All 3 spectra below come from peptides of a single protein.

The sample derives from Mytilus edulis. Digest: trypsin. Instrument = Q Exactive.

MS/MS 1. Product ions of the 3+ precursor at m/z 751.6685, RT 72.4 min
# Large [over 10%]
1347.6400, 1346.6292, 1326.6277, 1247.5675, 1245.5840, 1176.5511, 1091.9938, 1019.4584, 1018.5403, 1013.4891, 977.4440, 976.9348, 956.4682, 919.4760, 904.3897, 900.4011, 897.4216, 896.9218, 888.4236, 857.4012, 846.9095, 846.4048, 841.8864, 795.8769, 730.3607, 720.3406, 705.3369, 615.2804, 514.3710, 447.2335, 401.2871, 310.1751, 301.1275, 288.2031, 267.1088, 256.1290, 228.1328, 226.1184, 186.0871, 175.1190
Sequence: AGGDC(+57.02)TTMLVLDREGDDHYK
Est. probability: 99%
Other contenders: none
Matched peaks:
897.42 y15(2+)+i
846.91 y14(2+)+i
795.88 y13(2+)
846.40 y14(2+)
896.92 y15(2+)
447.23 y3
1347.64 y11+i
730.36 y12(2+)
1247.57 y10
1346.63 y11
310.18 y2
977.44 y16(2+)+i
976.93 y16(2+)
186.09 b3
1019.46 y8
888.42 y15-17(2+)
615.28 y10-18(2+)

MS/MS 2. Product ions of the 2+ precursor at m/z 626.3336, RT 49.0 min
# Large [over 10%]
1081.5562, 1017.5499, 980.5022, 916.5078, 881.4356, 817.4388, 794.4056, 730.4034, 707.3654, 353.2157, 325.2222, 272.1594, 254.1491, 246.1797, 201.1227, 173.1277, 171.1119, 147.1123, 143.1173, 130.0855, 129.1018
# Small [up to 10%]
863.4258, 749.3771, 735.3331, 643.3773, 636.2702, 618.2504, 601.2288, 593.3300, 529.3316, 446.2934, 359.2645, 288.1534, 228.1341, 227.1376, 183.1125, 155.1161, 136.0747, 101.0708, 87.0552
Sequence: GITVSSNM(+15.99)SIVK
Est. probability: 99%
Other contenders: none
Matched peaks:
881.44 y8
143.12 a2
173.13 TV-28 internal
817.44 y8-64
254.15 b3-18
171.11 b2
272.16 b3
794.41 y7
201.12 TV internal
980.50 y9
916.51 y9-64
1081.56 y10
1017.55 y10-64
129.10 y1-18
353.22 b4-18
147.11 y1
730.40 y7-64
246.18 y2
707.37 y6
130.09 y1-17
446.29 y4
863.43 y8-18
359.26 y3
529.33 y5-64
643.38 y6-64
288.15 TVS internal
87.06 Imm-N
183.11 TV-18 internal
593.33 y5

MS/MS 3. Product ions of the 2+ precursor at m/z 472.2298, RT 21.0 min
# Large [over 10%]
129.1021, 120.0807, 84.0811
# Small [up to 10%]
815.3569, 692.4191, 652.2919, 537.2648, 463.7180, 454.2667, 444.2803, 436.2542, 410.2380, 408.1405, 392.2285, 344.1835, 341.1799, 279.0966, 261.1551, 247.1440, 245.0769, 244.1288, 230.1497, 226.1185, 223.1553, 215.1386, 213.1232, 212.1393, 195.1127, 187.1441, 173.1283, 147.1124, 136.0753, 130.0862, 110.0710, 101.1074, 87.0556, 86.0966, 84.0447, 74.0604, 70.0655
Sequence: KYDEFNK
Est. probability: 99%
Other contenders: none
Matched peaks:
84.08 Imm-K-17
129.10 y1-18
120.08 Imm-F
815.36 y6
147.11 y1
652.29 y5
130.09 y1-17
261.16 y2
136.08 Imm-Y
101.11 a1
244.13 y2-17
408.14 YDE internal
463.72 p-17(2+)
537.26 y4
84.04 Imm-E-18
87.06 Imm-N

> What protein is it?
SLC9A3R1 (MEDL_3036, A0A8S3PUB7).

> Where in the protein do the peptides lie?
AGGDCTTMLVLDREGDDHYK (266-285), GITVSSNMSIVK (288-299), KYDEFNK (524-530).

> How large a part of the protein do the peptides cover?
Covered: 39 of 531 residues = 7%.